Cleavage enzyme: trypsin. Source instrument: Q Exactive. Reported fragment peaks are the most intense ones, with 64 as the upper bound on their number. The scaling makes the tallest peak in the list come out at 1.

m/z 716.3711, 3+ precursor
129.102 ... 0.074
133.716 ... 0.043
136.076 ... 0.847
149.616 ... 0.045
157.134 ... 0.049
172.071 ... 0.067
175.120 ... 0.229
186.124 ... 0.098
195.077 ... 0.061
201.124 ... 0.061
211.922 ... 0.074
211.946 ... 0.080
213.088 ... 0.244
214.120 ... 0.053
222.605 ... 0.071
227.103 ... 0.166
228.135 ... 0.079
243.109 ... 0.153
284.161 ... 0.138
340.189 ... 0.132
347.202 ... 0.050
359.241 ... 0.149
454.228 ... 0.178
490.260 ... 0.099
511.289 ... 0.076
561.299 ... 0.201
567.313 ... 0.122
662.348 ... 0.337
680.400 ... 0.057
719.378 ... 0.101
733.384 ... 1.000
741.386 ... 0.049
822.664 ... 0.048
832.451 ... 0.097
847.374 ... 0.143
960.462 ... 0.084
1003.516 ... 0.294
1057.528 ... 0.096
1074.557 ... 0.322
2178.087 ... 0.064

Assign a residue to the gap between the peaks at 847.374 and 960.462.
Delta = 113.088; match: leucine or isoleucine (L/I) (residue mass 113.084).

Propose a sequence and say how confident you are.
* ETYPELNIIAGNVATAE(+14.02)ATR (confidence 0.90)

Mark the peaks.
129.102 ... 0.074 ?
133.716 ... 0.043 ?
136.076 ... 0.847 Y immonium
149.616 ... 0.045 ?
157.134 ... 0.049 ?
172.071 ... 0.067 internal GN
175.120 ... 0.229 y1
186.124 ... 0.098 internal NV-CO
195.077 ... 0.061 ?
201.124 ... 0.061 ?
211.922 ... 0.074 ?
211.946 ... 0.080 ?
213.088 ... 0.244 b2-H2O
214.120 ... 0.053 internal NV
222.605 ... 0.071 ?
227.103 ... 0.166 internal PE
228.135 ... 0.079 internal LN
243.109 ... 0.153 internal AGN
284.161 ... 0.138 ?
340.189 ... 0.132 internal PEL
347.202 ... 0.050 y3
359.241 ... 0.149 ?
454.228 ... 0.178 internal PELN
490.260 ... 0.099 y4
511.289 ... 0.076 ?
561.299 ... 0.201 y5
567.313 ... 0.122 internal PELNI
662.348 ... 0.337 y6
680.400 ... 0.057 internal PELNII
719.378 ... 0.101 ?
733.384 ... 1.000 y7
741.386 ... 0.049 ?
822.664 ... 0.048 ?
832.451 ... 0.097 y8
847.374 ... 0.143 b7
960.462 ... 0.084 b8
1003.516 ... 0.294 y10
1057.528 ... 0.096 y11-NH3
1074.557 ... 0.322 y11
2178.087 ... 0.064 ?

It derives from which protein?
Inosine-5'-monophosphate dehydrogenase (guaB, P21879), residues 269 to 288.

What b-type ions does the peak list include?
b7 and b8.

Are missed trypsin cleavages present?
No site was missed.

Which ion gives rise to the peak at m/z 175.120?
The peak at m/z 175.120 belongs to y1, i.e. the last residue (R), charge 1+.